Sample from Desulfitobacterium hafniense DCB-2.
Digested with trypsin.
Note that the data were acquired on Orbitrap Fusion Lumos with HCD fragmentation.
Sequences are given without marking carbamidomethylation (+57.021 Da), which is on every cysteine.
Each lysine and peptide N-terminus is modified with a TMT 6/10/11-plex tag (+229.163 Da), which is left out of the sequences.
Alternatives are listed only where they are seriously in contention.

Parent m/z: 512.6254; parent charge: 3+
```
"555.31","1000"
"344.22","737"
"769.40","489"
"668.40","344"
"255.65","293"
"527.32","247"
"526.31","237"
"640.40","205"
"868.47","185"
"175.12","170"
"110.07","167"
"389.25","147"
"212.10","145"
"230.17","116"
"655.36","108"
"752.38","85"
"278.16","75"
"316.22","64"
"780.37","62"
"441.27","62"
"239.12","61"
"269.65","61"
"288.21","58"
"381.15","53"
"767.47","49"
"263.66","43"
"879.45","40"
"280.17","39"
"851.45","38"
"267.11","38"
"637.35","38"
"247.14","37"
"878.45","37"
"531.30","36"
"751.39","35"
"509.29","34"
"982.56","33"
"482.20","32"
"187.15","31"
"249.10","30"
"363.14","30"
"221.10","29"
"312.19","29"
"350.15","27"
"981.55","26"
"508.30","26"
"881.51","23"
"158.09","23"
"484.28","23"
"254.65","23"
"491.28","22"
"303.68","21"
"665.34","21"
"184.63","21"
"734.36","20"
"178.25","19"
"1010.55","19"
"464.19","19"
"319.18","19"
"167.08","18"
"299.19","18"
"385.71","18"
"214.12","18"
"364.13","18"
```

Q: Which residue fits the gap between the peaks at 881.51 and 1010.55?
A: The gap comes to 129.04. The residue that fits is glutamate (E), residue mass 129.04.

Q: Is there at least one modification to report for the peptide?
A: No, there is none to report.

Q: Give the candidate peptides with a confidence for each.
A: NPNIVNEHTLR
Estimated confidence: firm
Next best: -

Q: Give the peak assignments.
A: 175.12 is y1, 288.21 is y2, 389.25 is y3, 526.31 is y4, 263.66 is y4^2, 655.36 is y5, 769.40 is y6, 868.47 is y7, 981.55 is y8, 491.28 is y8^2, 344.22 is b1, 441.27 is b2, 555.31 is b3, 668.40 is b4, 767.47 is b5, 881.51 is b6, 1010.55 is b7, 158.09 is y1-NH3, 508.30 is y4-H2O, 509.29 is y4-NH3, 254.65 is y4-H2O^2, 637.35 is y5-H2O, 319.18 is y5-H2O^2, 751.39 is y6-H2O, 752.38 is y6-NH3, 851.45 is y7-NH3, 316.22 is a1, 527.32 is a3, 640.40 is a4, 982.56 is a7, 212.10 is int. PN, 214.12 is int. VN, 221.10 is int. HT-H2O, 239.12 is int. HT, 249.10 is int. EH-H2O, 267.11 is int. EH, 363.14 is int. NEH-H2O, 381.15 is int. NEH, 482.20 is int. NEHT, 110.07 is H immonium, 230.17 is whole tag

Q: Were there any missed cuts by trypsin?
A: None.

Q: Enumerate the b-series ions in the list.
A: b1, b2, b3, b4, b5, b6 and b7.